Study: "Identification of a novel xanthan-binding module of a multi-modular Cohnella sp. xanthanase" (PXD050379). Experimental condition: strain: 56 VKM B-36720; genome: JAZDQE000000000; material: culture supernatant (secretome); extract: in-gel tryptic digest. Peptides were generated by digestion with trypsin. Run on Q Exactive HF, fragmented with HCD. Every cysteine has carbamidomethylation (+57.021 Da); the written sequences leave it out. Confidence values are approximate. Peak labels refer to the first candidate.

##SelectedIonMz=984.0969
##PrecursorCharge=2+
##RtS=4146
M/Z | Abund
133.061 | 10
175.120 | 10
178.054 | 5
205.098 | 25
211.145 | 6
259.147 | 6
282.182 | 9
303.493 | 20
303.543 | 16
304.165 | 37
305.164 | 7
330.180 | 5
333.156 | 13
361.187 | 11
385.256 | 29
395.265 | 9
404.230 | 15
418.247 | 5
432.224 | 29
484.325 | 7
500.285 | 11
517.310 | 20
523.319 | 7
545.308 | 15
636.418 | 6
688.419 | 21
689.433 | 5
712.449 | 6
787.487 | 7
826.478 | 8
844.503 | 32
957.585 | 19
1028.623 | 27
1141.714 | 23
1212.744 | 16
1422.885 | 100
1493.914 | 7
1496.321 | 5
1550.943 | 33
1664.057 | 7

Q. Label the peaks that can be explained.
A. 175.120 [y1]; 205.098 [b2]; 211.145 [int(PL)]; 282.182 [int(APL)]; 304.165 [b3]; 361.187 [int(GVGF)]; 385.256 [y3]; 395.265 [int(PLAL)]; 484.325 [y4]; 517.310 [a6]; 545.308 [b6]; 688.419 [y6]; 787.487 [y7]; 826.478 [b9]; 844.503 [y8]; 957.585 [y9]; 1028.623 [y10]; 1141.714 [y11]; 1212.744 [y12]; 1422.885 [y14]; 1493.914 [y15]; 1550.943 [y16]

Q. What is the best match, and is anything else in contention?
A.
- GFVIGAPLALALGVGFVPIR (secure, 99%)